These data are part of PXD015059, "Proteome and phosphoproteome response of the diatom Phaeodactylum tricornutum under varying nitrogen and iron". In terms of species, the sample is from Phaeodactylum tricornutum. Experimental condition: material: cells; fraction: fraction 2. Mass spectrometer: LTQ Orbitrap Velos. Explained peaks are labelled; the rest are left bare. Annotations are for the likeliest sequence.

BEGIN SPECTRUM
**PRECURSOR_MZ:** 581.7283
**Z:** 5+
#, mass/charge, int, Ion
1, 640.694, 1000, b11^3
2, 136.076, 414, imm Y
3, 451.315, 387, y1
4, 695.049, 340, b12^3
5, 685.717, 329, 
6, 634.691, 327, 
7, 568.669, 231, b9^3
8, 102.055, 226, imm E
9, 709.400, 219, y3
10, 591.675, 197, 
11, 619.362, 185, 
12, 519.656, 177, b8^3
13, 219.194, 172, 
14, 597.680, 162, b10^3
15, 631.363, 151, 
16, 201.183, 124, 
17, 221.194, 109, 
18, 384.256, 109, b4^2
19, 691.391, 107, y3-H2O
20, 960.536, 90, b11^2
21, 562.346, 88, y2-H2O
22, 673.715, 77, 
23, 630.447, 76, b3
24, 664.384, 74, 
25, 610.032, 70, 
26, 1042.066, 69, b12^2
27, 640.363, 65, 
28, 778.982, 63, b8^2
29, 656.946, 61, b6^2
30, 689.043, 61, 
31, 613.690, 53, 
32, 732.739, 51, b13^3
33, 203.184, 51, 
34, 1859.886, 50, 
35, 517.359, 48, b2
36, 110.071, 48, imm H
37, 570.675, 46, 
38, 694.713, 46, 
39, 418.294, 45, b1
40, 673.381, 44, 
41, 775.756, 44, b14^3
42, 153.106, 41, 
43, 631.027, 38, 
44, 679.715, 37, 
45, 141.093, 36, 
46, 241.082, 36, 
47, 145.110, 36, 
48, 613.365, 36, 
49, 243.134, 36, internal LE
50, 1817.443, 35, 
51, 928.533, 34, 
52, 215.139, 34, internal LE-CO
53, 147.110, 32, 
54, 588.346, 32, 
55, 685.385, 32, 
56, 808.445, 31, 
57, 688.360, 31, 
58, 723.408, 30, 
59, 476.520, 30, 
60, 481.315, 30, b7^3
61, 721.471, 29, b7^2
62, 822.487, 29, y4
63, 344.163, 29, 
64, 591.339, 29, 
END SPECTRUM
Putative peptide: [+304.2054]-IVLHLK[+304.2054]EDM[+15.9949]SEYLEEK[+304.2054] (prob. 0.99)
Chemical formula: C109[13C]21H214N29[15N]3O39S; Monoisotopic mass: 2903.6082 Da; Precursor mass error: -1.1 ppm; Backbone bonds with an ion: 14 of 15; Measured neutral mass: 2903.605 Da; Residues the ladder does not order: L5-K6